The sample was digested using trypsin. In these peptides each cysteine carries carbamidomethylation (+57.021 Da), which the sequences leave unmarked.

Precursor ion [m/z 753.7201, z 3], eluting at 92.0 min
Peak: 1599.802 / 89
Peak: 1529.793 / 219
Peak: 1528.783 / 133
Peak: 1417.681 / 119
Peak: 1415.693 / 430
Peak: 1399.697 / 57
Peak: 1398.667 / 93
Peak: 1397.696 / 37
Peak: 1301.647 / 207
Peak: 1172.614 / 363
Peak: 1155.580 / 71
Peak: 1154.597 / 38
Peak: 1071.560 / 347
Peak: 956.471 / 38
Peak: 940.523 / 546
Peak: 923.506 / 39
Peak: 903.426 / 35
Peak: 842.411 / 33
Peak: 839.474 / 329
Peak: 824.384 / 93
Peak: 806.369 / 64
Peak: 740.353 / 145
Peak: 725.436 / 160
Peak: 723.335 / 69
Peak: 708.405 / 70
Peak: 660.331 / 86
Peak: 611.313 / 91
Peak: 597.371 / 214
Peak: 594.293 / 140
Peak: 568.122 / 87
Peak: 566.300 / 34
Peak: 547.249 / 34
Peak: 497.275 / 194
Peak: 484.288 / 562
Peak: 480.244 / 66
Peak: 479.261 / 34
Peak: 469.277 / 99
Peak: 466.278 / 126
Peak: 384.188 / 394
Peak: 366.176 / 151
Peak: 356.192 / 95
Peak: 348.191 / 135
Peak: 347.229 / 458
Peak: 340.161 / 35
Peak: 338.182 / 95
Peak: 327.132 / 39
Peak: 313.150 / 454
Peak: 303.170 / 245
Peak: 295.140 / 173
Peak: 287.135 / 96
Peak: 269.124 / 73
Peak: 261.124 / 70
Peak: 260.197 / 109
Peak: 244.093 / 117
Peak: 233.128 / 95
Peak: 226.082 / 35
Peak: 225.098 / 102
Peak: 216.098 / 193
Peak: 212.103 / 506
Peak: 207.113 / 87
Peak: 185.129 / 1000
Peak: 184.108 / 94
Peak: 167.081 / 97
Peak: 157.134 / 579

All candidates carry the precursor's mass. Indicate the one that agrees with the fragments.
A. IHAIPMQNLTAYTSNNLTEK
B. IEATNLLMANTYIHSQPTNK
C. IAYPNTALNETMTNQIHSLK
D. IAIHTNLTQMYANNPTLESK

Final answer: C, IAYPNTALNETMTNQIHSLK. Matched b and y ions stand at 0 for A, 2 for B, 17 for C and 1 for D.

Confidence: 99%
Fragment matches: 157.13 -> a2 | 184.11 -> internal PN-CO | 185.13 -> b2 | 212.10 -> internal PN | 216.10 -> internal NT | 225.10 -> internal HS | 226.08 -> internal NE-H2O | 233.13 -> internal YP-CO | 244.09 -> internal NE | 260.20 -> y2 | 261.12 -> internal YP | 269.12 -> internal NTA-H2O | 287.14 -> internal NTA | 295.14 -> internal PNT-H2O | 313.15 -> internal PNT | 338.18 -> internal IHS | 347.23 -> y3 | 348.19 -> b3 | 356.19 -> internal NQI | 384.19 -> internal PNTA | 466.28 -> y4-H2O | 484.29 -> y4 | 497.28 -> internal PNTAL | 597.37 -> y5 | 611.31 -> internal PNTALN | 660.33 -> b6 | 708.41 -> y6-NH3 | 725.44 -> y6 | 839.47 -> y7 | 842.41 -> y15-NH3++ | 923.51 -> y8-NH3 | 940.52 -> y8 | 956.47 -> y17++ | 1071.56 -> y9 | 1154.60 -> y10-H2O | 1155.58 -> y10-NH3 | 1172.61 -> y10 | 1301.65 -> y11 | 1397.70 -> y12-H2O | 1398.67 -> y12-NH3 | 1415.69 -> y12 | 1528.78 -> y13 | 1529.79 -> y13 isotope | 1599.80 -> y14